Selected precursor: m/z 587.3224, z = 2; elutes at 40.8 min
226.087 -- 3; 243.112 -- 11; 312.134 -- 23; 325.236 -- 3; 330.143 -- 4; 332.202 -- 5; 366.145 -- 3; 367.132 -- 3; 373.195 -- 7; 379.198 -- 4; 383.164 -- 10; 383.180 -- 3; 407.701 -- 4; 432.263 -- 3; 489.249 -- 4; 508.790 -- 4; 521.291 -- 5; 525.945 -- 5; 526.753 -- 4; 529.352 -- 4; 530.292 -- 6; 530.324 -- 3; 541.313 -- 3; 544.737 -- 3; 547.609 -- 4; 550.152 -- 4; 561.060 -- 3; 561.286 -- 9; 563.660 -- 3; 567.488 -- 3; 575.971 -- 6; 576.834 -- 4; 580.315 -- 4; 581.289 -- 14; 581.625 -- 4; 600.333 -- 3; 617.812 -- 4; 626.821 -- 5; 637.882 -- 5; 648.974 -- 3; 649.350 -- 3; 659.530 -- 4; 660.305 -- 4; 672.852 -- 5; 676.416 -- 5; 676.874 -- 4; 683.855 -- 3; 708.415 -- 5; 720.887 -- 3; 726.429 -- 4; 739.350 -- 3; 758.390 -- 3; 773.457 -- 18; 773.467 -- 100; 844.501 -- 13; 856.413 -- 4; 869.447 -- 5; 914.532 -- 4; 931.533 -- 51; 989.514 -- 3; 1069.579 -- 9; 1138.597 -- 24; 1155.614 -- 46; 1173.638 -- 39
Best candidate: NQSAPFQIIR, secure
Modifications: none; Share of listed intensity explained: 48%; Backbone bonds with an ion: 6 of 9; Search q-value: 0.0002; Protein match: N-acetyltaurine hydrolase (PTER, A6QLJ8); Location: 205-214; Protein's organism: Bos taurus; Precursor neutral mass: 1172.630 Da; Order taken from the database: Q7-R10
Labelled peaks:
243.112,b2
312.134,b3-H2O
330.143,b3
383.164,b4-H2O
521.291,y9-H2O^2
529.352,y4
530.292,y9^2
676.416,y5
773.467,y6
844.501,y7
931.533,y8
1173.638,prec

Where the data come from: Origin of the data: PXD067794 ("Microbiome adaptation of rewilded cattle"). Derived from Bos taurus. Digestion protease: trypsin. Note that the instrument was timsTOF Pro.